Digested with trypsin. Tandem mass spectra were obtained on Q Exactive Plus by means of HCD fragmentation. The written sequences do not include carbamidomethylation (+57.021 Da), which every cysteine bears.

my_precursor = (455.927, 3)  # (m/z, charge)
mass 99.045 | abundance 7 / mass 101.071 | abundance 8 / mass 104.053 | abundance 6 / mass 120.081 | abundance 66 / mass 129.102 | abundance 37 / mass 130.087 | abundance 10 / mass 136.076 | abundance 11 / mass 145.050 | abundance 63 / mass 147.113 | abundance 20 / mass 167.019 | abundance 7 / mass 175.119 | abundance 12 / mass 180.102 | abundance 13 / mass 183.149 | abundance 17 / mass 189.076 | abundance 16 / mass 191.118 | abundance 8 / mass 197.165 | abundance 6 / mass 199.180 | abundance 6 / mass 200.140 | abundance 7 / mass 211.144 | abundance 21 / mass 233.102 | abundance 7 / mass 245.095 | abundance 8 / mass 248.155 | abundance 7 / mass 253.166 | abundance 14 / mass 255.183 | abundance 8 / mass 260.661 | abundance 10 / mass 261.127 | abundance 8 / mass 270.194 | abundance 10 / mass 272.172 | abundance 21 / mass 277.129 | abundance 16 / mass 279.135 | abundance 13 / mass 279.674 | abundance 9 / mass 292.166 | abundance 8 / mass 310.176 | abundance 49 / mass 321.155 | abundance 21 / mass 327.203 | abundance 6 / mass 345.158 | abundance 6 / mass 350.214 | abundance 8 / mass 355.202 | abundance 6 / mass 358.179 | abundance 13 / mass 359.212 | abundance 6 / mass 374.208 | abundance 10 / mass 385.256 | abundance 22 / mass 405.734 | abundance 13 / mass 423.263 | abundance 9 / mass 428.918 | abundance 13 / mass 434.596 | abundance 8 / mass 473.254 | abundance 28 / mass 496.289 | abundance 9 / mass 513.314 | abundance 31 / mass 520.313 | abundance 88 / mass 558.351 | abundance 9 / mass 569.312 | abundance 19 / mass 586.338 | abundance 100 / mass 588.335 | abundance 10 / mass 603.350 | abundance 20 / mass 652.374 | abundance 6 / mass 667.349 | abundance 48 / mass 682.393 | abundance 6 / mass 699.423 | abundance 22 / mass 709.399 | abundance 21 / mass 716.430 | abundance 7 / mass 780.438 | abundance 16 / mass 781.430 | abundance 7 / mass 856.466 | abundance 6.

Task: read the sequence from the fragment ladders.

Taking the precursor at m/z 455.927 with its charge of 3+, we get a neutral mass of 1364.759 Da.

y series, C-terminal end first, starting from the mass of water plus a proton (19.018):
y1 147.113: +128.095 = K
y2 310.176: +163.063 = Y
y3 423.263: +113.087 = L/I
y4 520.313: +97.050 = P
y5 667.349: +147.036 = M(+15.99)
y6 780.438: +113.089 = L/I
Gap between the last y ion and the whole peptide (MH+): 585.33 = unidentified residues

b series from the N-terminal end, starting value H+ (1.007):
b? 359.212: +358.205 = unidentified residues
b? 473.254: +114.042 = N
b? 586.338: +113.084 = L/I
b? 699.423: +113.085 = L/I

That gives [358.205 Da]NLLM(ox)PLYK; these steps do not settle the rest. L = Leu or Ile.

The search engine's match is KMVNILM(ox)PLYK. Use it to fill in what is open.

358.205 Da is KMV, whose residues add up to 358.204.
Total: 1364.756 Da calculated, 1364.759 Da from the precursor.

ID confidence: 99%
Explained peaks:
M immonium	104.053
y1-H2O	129.102
y1-NH3	130.087
Y immonium	136.076
y1	147.113
internal PL-CO	183.149
internal PL	211.144
internal M(ox)P	245.095
y4++	260.661
internal LM(ox)	261.127
y2-H2O	292.166
y2	310.176
internal VNI	327.203
internal MVN	345.158
b6++	350.214
internal LM(ox)P	358.179
b3	359.212
internal ILM(ox)	374.208
y3	423.263
precursor-CH4SO+++	434.596
b4	473.254
y4	520.313
b5-NH3	569.312
b5	586.338
y5-CH4SO	603.350
y5	667.349
b6-NH3	682.393
b6	699.423
y6-CH4SO	716.430
y6	780.438